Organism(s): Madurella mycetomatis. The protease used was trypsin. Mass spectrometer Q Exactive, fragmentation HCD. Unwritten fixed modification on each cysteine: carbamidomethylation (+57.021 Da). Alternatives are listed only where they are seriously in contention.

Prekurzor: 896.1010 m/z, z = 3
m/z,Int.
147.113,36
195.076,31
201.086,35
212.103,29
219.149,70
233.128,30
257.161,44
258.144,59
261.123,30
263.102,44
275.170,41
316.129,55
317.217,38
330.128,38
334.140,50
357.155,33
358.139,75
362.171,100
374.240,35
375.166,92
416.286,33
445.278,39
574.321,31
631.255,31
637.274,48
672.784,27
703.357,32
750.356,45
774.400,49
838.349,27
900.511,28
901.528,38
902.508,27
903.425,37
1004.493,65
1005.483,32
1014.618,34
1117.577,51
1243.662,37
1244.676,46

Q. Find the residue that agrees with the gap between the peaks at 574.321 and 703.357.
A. Subtraction gives 129.036, which matches the residue mass of glutamate (E) (129.043).

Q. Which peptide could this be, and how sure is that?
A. NPYMSNPCHIELILTEAEEAVQK (confident, 99%)

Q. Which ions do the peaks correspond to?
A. 147.113 y1; 195.076 b2-NH3; 201.086 EA internal; 212.103 b2; 233.128 PY-CO internal; 257.161 y2-H2O; 258.144 y2-NH3; 261.123 PY internal; 275.170 y2; 330.128 EAE internal; 357.155 b3-H2O; 358.139 b3-NH3; 374.240 y3; 375.166 b3; 445.278 y4; 574.321 y5; 637.274 PCHIE internal; 703.357 y6; 750.356 PCHIEL internal; 774.400 y7; 1004.493 y9; 1117.577 y10

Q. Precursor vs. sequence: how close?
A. The expected m/z is 896.0999, making the error +1.2 ppm.

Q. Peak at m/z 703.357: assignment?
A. The ion y6 accounts for m/z 703.357: the last 6 residues (EEAVQK), charge 1+.

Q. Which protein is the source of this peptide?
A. Large ribosomal subunit protein uL22 (MMYC01_204775, A0A175W5M6), residues 160 to 182.

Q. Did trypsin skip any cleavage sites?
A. None.